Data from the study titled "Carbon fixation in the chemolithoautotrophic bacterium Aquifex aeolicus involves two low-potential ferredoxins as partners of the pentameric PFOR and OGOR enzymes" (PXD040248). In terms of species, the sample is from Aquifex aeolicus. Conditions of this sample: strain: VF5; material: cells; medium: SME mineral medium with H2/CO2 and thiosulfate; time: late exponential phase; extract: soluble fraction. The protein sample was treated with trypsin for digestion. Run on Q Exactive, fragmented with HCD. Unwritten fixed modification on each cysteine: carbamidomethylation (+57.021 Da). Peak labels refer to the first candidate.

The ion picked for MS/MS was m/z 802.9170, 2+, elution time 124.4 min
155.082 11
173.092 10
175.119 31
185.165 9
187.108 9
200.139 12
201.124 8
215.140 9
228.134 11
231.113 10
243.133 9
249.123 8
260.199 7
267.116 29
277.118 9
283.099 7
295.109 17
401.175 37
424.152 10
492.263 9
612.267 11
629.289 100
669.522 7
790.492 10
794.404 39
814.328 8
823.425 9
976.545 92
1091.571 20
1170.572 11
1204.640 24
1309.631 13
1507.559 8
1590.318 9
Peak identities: 175.12: y1 | 790.49: y6 | 976.55: y8 | 1091.57: y9 | 1204.64: y10 | 401.18: b3 | 629.29: b5 | 1170.57: b10 | 612.27: b5-NH3 | 794.40: precursor-NH3^2 | 215.14: int(EL-CO) | 243.13: int(EL) | 249.12: int(EF-CO) | 277.12: int(EF)
Likeliest peptide: REDIN[Deamidated]GELIEFIR
Estimated probability: 80%
Runners-up: REDIN[Deamidated]GELLEFLR (20%)
Leucine and isoleucine cannot be told apart here.
Measured neutral mass: 1603.819 Da